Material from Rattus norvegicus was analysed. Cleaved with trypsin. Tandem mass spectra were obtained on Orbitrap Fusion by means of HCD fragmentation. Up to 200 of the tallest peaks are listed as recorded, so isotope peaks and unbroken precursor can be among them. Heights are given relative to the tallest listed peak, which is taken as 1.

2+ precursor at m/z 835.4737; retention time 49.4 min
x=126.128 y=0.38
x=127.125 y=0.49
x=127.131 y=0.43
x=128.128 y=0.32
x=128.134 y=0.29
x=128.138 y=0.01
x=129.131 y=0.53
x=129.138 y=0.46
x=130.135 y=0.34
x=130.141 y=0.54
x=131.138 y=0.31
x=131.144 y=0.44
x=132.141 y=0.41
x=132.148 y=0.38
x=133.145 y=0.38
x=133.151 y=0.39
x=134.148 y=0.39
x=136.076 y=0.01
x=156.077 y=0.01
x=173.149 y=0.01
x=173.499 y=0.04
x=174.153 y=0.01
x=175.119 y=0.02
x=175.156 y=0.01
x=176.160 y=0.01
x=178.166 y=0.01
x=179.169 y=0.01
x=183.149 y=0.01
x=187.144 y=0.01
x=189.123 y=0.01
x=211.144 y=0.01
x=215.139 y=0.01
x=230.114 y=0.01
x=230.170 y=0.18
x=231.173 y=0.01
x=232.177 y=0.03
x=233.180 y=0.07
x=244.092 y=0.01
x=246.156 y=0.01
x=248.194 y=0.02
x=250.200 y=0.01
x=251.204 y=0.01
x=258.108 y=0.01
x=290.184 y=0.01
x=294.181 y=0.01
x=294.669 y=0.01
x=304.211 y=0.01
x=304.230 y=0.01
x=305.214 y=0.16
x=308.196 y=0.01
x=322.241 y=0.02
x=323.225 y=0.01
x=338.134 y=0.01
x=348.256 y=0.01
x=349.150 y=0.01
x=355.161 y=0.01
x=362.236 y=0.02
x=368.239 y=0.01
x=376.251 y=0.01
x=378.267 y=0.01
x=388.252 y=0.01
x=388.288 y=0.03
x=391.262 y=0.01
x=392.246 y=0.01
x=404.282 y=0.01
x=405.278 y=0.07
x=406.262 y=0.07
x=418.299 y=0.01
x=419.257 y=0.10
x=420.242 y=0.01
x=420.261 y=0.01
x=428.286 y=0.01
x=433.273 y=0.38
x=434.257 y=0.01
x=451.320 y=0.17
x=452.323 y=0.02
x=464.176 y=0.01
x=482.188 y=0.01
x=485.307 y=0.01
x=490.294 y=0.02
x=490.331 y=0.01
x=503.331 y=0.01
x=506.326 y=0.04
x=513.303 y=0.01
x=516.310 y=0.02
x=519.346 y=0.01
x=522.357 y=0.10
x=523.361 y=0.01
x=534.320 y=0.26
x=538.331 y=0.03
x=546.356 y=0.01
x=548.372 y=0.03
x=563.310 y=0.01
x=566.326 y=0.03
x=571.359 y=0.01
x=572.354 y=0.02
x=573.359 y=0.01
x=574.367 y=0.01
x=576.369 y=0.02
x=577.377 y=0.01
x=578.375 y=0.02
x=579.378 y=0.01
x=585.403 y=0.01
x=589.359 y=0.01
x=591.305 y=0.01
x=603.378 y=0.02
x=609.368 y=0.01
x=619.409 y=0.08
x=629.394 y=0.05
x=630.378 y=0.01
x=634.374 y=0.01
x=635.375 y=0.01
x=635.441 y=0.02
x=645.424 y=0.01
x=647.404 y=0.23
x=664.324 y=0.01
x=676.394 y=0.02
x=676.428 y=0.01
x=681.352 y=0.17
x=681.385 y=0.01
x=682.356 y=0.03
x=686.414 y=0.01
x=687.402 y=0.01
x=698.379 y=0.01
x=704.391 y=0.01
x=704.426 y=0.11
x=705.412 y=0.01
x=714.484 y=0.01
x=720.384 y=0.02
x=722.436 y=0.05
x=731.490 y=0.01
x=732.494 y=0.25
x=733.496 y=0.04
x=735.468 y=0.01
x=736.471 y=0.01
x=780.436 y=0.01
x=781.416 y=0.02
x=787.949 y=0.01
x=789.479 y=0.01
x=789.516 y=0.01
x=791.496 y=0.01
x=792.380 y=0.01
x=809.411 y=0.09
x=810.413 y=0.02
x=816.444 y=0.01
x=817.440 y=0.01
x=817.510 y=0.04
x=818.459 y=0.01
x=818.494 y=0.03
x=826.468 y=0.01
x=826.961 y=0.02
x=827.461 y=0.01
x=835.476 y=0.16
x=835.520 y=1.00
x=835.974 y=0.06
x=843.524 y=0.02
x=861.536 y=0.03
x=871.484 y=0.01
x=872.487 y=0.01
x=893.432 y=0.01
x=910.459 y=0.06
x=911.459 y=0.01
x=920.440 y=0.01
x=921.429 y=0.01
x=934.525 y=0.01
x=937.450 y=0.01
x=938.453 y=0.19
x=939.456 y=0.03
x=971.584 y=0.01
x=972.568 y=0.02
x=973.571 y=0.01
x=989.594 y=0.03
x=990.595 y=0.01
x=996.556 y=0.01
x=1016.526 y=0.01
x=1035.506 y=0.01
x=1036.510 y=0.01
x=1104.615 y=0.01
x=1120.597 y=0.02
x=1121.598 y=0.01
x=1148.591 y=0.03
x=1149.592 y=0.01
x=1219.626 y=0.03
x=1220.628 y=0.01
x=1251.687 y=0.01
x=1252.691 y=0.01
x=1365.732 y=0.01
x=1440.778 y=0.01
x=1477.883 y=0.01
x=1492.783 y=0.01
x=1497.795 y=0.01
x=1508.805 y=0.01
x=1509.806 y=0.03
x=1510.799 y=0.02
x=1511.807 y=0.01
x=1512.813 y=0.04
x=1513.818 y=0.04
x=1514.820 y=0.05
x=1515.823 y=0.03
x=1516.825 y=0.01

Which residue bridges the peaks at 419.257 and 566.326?
The residue matching the gap of 147.069 is phenylalanine (F), residue mass 147.068.

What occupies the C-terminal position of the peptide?
K = lysine.

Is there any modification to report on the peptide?
Yes, report a TMTpro tag on the N-terminus and a TMTpro tag on K9.

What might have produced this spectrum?
[TMTpro]-NFDQEPLAK[TMTpro]
ID confidence: 0.99

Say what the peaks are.
  130.141 reporter
  129.131 reporter
  127.125 reporter
  129.138 reporter
  131.144 reporter
  127.131 reporter
  132.141 reporter
  134.148 reporter
  133.151 reporter
  132.148 reporter
  133.145 reporter
  126.128 reporter
  130.135 reporter
  128.128 reporter
  131.138 reporter
  128.134 reporter
  732.494 y4
  938.453 b5
  681.352 b3
  451.320 y1
  835.476 precursor++
  305.214 cleaved tag
  522.357 y2
  419.257 b1
  809.411 b4
  835.974 precursor++ iso1
  910.459 a5
  733.496 y4 iso1
  566.326 b2
  1148.591 b7
  861.536 y5
  939.456 b5 iso1
  1219.626 b8
  538.331 a2
  989.594 y6
  682.356 b3 iso1
  972.568 y6-NH3
  826.961 precursor-NH3++
  810.413 b4 iso1
  781.416 a4
  1120.597 a7
  452.323 y1 iso1
  843.524 y5-H2O
  635.441 y3
  391.262 a1
  1035.506 b6
  1036.510 b6 iso1
  921.429 b5-NH3
  1220.628 b8 iso1
  971.584 y6-H2O
  1149.592 b7 iso1
  664.324 b3-NH3
  911.459 a5 iso1
  826.468 precursor-H2O++
  1104.615 y7
  420.261 b1 iso1
  1121.598 a7 iso1
  1251.687 y8
  714.484 y4-H2O
  827.461 precursor-NH3++ iso1
  355.161 internal QEP
  128.138 reporter
  990.595 y6 iso1
  973.571 y6-NH3 iso1
  920.440 b5-H2O
  1252.691 y8 iso1
  792.380 b4-NH3
  523.361 y2 iso1

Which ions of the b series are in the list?
b1, b2, b3, b4, b5, b6, b7 and b8.

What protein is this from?
Netrin receptor UNC5B (Unc5b, O08722), residues 154 to 162.

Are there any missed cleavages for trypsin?
Missed sites: 0.